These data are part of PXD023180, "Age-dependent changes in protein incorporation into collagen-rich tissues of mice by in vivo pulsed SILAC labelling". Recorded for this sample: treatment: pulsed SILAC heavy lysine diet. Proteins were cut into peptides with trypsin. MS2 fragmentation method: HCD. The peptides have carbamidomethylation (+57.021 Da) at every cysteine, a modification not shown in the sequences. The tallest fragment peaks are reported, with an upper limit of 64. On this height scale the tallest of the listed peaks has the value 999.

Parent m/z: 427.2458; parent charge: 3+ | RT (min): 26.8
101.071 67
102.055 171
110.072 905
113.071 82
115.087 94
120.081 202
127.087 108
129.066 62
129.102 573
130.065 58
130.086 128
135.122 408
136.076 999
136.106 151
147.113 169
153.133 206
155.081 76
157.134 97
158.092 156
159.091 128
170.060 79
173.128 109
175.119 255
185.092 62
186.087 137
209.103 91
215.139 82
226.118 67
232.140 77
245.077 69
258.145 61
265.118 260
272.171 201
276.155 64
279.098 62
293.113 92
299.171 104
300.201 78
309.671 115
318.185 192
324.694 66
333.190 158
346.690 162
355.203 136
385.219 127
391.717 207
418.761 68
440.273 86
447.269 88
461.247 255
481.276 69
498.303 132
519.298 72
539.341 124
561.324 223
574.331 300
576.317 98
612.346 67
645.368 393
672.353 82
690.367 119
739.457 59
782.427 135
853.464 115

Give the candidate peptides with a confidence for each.
1. KNALAHALQSAR - firm, 99%

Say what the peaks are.
175.119 y1
333.190 y3
461.247 y4
574.331 y5
645.368 y6
782.427 y7
391.717 y7^2+
853.464 y8
519.298 y10^2+
576.317 y11^2+
498.303 b5
318.185 b6^2+
158.092 y1-17
226.118 b2-17
113.071 b2-18^2+
481.276 b5-17
309.671 b6-17^2+
299.171 NAL internal
101.071 imm. Q
110.072 imm. H

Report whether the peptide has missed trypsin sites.
1 skipped, after K1.